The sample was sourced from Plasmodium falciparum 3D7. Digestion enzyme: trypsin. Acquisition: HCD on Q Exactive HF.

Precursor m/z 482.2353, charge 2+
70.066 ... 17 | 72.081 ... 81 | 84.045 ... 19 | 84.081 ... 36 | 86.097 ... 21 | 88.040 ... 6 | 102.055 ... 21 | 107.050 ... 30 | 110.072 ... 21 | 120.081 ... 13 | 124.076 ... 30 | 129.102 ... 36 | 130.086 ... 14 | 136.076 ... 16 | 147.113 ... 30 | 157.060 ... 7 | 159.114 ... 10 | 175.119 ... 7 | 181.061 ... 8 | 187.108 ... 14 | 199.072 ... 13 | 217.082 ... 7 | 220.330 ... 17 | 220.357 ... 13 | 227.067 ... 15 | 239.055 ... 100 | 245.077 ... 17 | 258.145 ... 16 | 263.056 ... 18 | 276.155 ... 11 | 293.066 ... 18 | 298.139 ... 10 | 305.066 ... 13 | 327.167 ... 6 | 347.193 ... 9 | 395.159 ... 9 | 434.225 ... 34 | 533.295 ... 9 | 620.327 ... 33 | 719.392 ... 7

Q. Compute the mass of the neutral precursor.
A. It is 962.456 Da, since (m/z − 1.00728) × 2 gives that value.

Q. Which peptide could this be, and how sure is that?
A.
- EDVSVSAEK (prob. 99%)

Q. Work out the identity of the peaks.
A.
147.113,y1+ +K
276.155,y2+ +E
347.193,y3+ +A
434.225,y4+ +S
533.295,y5+ +V
620.327,y6+ +S
719.392,y7+ +V
245.077,b2+ +ED
129.102,y1-H2O+
130.086,y1-NH3+
258.145,y2-H2O+
227.067,b2-H2O+
102.055,a1+
217.082,a2+
72.081,imm. V
84.045,imm. E-H2O
84.081,imm. K-NH3
88.040,imm. D